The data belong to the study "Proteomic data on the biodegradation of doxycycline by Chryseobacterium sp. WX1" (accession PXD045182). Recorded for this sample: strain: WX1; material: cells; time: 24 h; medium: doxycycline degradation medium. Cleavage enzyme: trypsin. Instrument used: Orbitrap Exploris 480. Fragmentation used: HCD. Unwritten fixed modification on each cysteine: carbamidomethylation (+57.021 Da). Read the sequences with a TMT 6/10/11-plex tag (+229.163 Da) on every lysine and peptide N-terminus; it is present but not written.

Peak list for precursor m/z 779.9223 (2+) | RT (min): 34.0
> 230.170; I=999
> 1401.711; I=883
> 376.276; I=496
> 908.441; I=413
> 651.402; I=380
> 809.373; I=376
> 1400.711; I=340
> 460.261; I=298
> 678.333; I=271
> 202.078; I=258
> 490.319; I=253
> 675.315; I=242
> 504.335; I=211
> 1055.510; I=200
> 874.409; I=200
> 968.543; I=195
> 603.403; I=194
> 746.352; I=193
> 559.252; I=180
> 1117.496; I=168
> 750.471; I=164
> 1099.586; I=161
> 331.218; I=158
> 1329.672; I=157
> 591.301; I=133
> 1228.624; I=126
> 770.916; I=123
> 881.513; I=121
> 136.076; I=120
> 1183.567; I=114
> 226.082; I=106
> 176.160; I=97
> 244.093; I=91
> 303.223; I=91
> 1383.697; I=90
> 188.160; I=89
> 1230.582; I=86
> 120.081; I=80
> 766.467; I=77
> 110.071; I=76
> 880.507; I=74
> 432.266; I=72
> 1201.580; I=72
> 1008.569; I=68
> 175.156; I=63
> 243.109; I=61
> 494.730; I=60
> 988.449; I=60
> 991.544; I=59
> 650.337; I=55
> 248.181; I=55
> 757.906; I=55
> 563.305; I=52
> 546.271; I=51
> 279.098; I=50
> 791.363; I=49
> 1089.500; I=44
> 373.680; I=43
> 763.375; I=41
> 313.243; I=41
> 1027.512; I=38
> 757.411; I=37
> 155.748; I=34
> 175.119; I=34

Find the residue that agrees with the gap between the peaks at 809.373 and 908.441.
Here the gap is 99.068, a match for valine (V) with its residue mass of 99.068.

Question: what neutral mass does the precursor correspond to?
The expression (m/z − 1.00728) × 2 evaluates to 1557.830 Da.

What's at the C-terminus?
Lysine, written K.

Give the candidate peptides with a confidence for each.
TEMSMVFQK
Probability correct: 0.99
Other candidates: none

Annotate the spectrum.
376.28 is y1, 504.34 is y2, 651.40 is y3, 750.47 is y4, 881.51 is y5, 968.54 is y6, 1099.59 is y7, 1228.62 is y8, 331.22 is b1, 460.26 is b2, 591.30 is b3, 678.33 is b4, 809.37 is b5, 908.44 is b6, 1055.51 is b7, 1183.57 is b8, 791.36 is b5-H2O, 303.22 is a1, 432.27 is a2, 563.31 is a3, 650.34 is a4, 1027.51 is a7, 770.92 is p-H2O++, 120.08 is imm. F, 230.17 is cleaved tag

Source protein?
Glycine betaine/L-proline ABC transporter ATP-binding protein (EG352_20310, A0A4U8VTH5, Chryseobacterium indologenes), residues 113 to 121; it is shared, with other genes numbering 1.

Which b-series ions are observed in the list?
b1, b2, b3, b4, b5, b6, b7 and b8.

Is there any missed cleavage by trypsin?
No.

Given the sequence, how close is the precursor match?
The calculated m/z is 779.9223, so the error is 0.0 ppm.